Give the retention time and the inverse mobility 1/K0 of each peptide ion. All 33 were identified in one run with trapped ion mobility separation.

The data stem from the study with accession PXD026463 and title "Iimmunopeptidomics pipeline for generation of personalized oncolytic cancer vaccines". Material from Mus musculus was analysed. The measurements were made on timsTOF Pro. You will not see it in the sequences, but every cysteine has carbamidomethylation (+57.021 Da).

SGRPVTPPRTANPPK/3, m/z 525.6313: 9.2 min, 1/K0 0.916
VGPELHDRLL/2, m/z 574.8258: 16.9 min, 1/K0 0.926
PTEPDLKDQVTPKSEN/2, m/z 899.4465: 14.6 min, 1/K0 1.148
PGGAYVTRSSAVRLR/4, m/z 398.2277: 12.1 min, 1/K0 0.779
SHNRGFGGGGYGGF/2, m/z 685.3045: 13.9 min, 1/K0 0.970
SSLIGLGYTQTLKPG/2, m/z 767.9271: 22.4 min, 1/K0 1.074
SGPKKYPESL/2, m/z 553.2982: 10.2 min, 1/K0 0.922
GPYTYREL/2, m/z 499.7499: 16.5 min, 1/K0 0.865
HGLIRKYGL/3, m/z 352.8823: 11.6 min, 1/K0 0.758
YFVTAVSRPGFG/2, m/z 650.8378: 20.2 min, 1/K0 0.967
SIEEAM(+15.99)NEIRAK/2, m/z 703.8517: 11.8 min, 1/K0 1.049
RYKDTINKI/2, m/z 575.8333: 9.2 min, 1/K0 0.928
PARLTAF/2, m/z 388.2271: 19.9 min, 1/K0 0.754
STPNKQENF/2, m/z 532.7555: 8.7 min, 1/K0 0.858
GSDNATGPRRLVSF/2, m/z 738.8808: 15.7 min, 1/K0 1.024
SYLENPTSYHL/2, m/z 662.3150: 20.4 min, 1/K0 0.993
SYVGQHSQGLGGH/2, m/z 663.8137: 9.8 min, 1/K0 0.994
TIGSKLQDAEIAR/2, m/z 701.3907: 13.7 min, 1/K0 1.048
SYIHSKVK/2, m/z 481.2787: 9.0 min, 1/K0 0.860
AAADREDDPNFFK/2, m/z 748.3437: 15.2 min, 1/K0 1.038
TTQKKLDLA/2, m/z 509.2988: 8.1 min, 1/K0 0.896
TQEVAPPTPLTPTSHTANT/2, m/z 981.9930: 17.1 min, 1/K0 1.172
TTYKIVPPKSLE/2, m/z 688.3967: 15.8 min, 1/K0 1.024
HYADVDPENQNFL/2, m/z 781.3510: 20.5 min, 1/K0 1.047
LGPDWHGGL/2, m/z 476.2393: 19.9 min, 1/K0 0.837
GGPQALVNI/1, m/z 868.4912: 22.5 min, 1/K0 0.978
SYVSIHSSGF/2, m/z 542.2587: 17.0 min, 1/K0 0.897
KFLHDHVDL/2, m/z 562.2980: 13.2 min, 1/K0 0.890
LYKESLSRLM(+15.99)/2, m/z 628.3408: 13.6 min, 1/K0 0.994
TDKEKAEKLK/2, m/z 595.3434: 10.9 min, 1/K0 0.956
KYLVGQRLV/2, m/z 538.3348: 14.4 min, 1/K0 0.910
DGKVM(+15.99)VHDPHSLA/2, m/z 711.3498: 13.3 min, 1/K0 1.011
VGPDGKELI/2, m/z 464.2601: 16.5 min, 1/K0 0.831